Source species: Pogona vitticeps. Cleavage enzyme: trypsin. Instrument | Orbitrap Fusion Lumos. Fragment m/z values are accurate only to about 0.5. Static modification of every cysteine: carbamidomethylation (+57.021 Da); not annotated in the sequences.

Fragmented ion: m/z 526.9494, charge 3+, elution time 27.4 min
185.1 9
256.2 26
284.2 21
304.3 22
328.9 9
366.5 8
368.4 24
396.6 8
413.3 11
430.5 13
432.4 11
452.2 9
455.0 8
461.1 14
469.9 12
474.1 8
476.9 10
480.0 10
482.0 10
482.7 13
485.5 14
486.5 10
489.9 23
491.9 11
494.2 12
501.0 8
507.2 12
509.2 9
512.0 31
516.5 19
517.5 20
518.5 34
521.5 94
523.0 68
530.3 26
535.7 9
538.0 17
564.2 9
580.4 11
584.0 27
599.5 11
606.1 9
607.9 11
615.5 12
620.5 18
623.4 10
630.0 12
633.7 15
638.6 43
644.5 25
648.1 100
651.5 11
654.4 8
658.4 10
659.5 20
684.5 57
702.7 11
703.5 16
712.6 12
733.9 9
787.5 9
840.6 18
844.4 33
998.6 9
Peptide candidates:
  RKKPPQGQEPEER (near certain, 99%)
Mods: none | Formula: C66H111N23O22 | Mass error: -0.7 ppm | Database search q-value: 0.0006 | Protein: Microtubule-associated protein 6 (MAP6, A0A6J0V473) | Position in protein: 197-209 | Neutral mass: 1577.826 Da
Annotation: 304.3 (y2), 530.3 (y4), 659.5 (y5), 787.5 (y6), 844.4 (y7), 535.7 (y9++), 584.0 (y10++), 648.1 (y11++), 413.3 (b3), 368.4 (b6++), 461.1 (b8++), 638.6 (b11++)